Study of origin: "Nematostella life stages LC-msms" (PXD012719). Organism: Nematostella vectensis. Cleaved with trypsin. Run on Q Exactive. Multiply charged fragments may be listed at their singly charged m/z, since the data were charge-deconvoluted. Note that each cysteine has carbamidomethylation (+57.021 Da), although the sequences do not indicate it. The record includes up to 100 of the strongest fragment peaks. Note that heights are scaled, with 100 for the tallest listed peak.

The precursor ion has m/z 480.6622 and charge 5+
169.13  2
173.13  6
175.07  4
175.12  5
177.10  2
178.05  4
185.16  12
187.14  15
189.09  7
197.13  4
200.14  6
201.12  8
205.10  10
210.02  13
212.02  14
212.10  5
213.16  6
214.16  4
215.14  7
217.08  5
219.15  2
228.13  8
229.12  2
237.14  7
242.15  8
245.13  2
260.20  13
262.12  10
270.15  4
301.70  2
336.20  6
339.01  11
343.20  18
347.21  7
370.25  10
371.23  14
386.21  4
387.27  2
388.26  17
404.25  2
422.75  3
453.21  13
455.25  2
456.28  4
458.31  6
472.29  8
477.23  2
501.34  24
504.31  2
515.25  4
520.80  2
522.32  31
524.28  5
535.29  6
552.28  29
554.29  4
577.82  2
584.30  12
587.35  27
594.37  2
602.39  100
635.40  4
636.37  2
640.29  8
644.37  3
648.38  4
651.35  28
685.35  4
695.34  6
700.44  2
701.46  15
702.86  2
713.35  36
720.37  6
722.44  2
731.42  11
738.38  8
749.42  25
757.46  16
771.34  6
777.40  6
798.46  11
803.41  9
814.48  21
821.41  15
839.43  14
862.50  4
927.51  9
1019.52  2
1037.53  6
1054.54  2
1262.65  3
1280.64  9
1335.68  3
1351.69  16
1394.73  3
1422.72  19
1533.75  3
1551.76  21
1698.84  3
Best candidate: SEVHVVSTPTKDAAEFVTIQLK
ID confidence: very strong
Mods: none; Calculated mass: 2398.2744 Da; Precursor error: +0.1 ppm; Backbone bonds with an ion: 16 of 21; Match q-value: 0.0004; Source protein: Vitellogenin (NEMVEDRAFT_v1g205229, A7S177); Protein's organism: Nematostella vectensis; Observed mass: 2398.275 Da; Order not shown by the fragments: S1-E2, V3-H4, P9-T10, K11-D12, L21-K22
Assignments: 260.20 [y2 +LK]; 388.26 [y3 +Q]; 501.34 [y4 +I]; 602.39 [y5 +T]; 301.70 [y5++]; 701.46 [y6 +V]; 217.08 [b2 +SE]; 453.21 [b4 +VH]; 552.28 [b5 +V]; 651.35 [b6 +V]; 738.38 [b7 +S]; 839.43 [b8 +T]; 1037.53 [b10 +PT]; 1280.64 [b12 +KD]; 1351.69 [b13 +A]; 1422.72 [b14 +A]; 1551.76 [b15 +E]; 1698.84 [b16 +F]; 370.25 [y3-H2O]; 371.23 [y3-NH3]; 720.37 [b7-H2O]; 821.41 [b8-H2O]; 1019.52 [b10-H2O]; 1262.65 [b12-H2O]; 702.86 [b14-H2O++]; 1533.75 [b15-H2O]; 189.09 [a2]; 524.28 [a5]; 1394.73 [a14]; 173.13 [int. VT-CO]; 187.14 [int. TI-CO]; 197.13 [int. TI-H2O]; 201.12 [int. VT]; 214.16 [int. IQ-CO]; 215.14 [int. TI]; 229.12 [int. EV]; 237.14 [int. VH]; 242.15 [int. IQ]; 336.20 [int. VHV]; 343.20 [int. TIQ]; 456.28 [int. TIQL]